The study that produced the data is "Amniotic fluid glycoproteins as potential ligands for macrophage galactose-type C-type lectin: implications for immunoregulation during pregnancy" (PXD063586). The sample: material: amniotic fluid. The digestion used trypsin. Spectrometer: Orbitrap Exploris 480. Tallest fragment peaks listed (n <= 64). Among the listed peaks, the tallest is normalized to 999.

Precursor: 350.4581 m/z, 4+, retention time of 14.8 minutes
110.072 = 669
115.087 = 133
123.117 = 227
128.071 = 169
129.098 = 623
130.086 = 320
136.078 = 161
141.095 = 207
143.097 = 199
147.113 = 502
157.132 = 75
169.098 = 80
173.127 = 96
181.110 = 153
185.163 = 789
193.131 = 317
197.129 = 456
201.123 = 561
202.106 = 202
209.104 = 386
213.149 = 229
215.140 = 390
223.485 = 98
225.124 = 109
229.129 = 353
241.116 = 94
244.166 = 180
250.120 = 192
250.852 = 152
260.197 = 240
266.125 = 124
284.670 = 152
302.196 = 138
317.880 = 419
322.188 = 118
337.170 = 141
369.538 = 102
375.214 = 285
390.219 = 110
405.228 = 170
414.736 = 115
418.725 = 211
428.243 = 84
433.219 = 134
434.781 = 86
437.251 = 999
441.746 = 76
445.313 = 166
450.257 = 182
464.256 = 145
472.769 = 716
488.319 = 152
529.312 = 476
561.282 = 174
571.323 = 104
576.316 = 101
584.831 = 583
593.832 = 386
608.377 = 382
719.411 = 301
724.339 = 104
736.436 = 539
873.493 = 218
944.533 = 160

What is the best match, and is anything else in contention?
LVELAHQYK(+57.02)LK
Conf.: high, 90%

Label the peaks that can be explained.
ion	m/z
y6++	437.251
a2	185.163
y7++	472.769
immonium H	110.072
y9-H2O++	584.831
y5	736.436
y1	147.113
y8++	529.312
internal-AH	209.104
y9++	593.832
y4	608.377
y1-NH3	130.086
y5-NH3	719.411
y2	260.197
y6	873.493
y3	445.313
immonium Y	136.078
y7	944.533
internal-AH-CO	181.110
y7-NH3++	464.256
internal-HQ	266.125
y10++++	322.188